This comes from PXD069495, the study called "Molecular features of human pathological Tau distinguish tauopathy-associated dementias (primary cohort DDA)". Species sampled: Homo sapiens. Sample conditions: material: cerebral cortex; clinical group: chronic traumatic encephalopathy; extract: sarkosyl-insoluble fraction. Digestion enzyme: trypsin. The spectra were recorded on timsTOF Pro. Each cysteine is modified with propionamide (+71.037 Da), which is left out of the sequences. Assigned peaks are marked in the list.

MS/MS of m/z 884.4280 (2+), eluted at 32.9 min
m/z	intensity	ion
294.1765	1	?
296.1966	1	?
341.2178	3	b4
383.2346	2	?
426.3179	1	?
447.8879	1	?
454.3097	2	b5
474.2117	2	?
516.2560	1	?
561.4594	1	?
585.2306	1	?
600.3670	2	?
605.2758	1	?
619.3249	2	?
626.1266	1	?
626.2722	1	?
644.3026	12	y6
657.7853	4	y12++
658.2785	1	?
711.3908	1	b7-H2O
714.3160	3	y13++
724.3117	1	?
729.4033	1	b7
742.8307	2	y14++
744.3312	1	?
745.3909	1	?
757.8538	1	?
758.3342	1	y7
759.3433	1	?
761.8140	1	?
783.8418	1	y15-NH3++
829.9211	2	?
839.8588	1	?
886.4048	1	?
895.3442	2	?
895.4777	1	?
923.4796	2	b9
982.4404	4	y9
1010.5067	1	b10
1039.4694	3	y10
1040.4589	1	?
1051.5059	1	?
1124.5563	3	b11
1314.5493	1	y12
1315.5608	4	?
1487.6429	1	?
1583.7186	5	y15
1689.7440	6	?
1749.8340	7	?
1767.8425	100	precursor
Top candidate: ALVGICTGHSNPGEDAR (confidence 0.99)
Elemental formula: C72H118N24O26S
Monoisotopic mass: 1766.8370 Da
Intensity explained: 73%
Organism: Homo sapiens
Neutral mass: 1766.841 Da
Stretches of unproven order: A1-L2, C6-T7, P12-R17